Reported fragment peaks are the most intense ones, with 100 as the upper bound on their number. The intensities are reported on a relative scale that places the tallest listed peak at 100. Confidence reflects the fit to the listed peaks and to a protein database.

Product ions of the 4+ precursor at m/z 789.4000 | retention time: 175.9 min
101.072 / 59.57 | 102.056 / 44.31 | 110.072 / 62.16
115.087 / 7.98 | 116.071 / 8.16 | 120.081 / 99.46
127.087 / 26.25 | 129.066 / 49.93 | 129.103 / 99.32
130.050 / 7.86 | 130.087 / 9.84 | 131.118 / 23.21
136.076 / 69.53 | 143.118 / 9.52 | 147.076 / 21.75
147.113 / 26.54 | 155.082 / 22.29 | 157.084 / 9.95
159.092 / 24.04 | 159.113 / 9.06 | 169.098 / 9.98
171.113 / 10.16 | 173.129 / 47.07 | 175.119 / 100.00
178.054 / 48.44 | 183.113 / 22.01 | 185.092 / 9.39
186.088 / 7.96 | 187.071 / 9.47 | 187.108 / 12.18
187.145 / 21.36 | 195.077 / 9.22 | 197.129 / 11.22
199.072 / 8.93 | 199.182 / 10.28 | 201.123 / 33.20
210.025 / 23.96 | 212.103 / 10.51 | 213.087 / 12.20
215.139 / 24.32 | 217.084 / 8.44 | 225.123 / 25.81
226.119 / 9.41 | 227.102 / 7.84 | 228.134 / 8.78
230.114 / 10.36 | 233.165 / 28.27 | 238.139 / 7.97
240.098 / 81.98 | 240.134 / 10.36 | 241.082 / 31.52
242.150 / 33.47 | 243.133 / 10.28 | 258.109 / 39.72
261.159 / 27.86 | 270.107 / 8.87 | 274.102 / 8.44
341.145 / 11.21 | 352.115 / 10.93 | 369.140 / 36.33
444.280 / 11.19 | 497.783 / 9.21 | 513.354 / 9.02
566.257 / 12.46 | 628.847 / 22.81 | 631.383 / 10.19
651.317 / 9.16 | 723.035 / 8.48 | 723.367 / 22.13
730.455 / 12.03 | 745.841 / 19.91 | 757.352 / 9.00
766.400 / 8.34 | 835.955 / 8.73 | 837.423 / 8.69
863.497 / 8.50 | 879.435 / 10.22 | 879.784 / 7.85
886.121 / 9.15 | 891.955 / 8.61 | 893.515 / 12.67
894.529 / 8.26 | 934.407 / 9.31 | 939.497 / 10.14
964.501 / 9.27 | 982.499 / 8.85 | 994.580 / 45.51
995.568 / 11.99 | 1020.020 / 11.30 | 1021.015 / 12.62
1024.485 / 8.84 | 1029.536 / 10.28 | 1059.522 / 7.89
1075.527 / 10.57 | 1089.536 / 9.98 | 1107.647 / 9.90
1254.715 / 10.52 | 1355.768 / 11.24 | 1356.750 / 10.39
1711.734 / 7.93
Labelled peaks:
| m/z | ion |
|---|---|
| 175.119 | y1 |
| 631.383 | y5 |
| 730.455 | y6 |
| 893.515 | y7 |
| 994.580 | y8 |
| 497.783 | y8(2+) |
| 1107.647 | y9 |
| 1254.715 | y10 |
| 1355.768 | y11 |
| 258.109 | b2 |
| 757.352 | b14(2+) |
| 240.098 | b2-18 |
| 241.082 | b2-17 |
| 101.072 | a1 |
| 230.114 | a2 |
| 274.102 | SDA internal |
| 102.056 | Imm-E |
| 110.072 | Imm-H |
| 120.081 | Imm-F |
| 136.076 | Imm-Y |
Putative peptide: QELEQHSVDTASTSDAVTFITYVQSLKR as its M+1 isotope (probable, 90%)
Calculated monoisotopic mass: 3152.5626 Da | Matched intensity: 37% | Taxon: Homo sapiens | Observed mass: 3153.571 Da (M+1 peak) | Residues the ladder does not order: Q1-E2, L3-S14, D15-V17, Q24-K27

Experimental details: organism=Homo sapiens. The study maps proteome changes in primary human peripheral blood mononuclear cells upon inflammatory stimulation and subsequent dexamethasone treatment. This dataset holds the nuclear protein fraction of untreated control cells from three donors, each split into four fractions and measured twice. Experimental condition: material: peripheral blood mononuclear cells; treatment: untreated control; extract: nuclear proteins; method: Q Exactive LC-MS/MS. Digested with trypsin. The peptide ions were fragmented by HCD.